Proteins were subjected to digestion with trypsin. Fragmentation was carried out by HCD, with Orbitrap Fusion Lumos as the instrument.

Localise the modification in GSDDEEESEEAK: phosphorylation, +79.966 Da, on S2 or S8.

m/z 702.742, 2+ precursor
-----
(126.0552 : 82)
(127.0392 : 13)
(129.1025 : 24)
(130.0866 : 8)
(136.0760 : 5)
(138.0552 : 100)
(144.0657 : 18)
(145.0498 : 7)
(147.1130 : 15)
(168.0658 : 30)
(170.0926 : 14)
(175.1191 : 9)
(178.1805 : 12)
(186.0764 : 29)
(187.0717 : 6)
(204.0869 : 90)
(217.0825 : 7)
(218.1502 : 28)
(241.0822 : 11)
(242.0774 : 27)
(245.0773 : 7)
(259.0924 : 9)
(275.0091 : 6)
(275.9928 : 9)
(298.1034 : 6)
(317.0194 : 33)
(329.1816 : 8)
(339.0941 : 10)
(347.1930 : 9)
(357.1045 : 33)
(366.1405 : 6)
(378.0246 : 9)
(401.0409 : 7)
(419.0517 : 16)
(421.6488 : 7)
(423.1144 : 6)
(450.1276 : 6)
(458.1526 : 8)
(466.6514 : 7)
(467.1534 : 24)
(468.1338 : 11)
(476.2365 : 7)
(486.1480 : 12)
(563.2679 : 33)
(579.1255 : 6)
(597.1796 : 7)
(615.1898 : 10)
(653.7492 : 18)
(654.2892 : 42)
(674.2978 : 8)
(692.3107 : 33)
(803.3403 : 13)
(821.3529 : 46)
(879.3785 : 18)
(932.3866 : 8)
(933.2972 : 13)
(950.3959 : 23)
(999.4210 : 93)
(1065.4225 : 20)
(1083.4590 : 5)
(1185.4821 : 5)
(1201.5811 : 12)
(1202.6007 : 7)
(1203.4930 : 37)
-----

GS[+79.9663]DDEEESEEAK, modified at S2. y5 at 563.2679, y6 at 692.3107 and y7 at 821.3529 will fit S2 but will not fit S8.

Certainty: 99%
Explained peaks: [(147.1130, "y1"), (218.1502, "y2"), (347.1930, "y3"), (476.2365, "y4"), (563.2679, "y5"), (692.3107, "y6"), (821.3529, "y7"), (950.3959, "y8"), (1065.4225, "y9"), (129.1025, "y1-H2O"), (130.0866, "y1-NH3"), (329.1816, "y3-H2O"), (674.2978, "y6-H2O"), (803.3403, "y7-H2O"), (932.3866, "y8-H2O"), (242.0774, "b3-H3PO4"), (357.1045, "b4-H3PO4"), (486.1480, "b5-H3PO4"), (615.1898, "b6-H3PO4"), (653.7492, "p-H3PO4 2+")]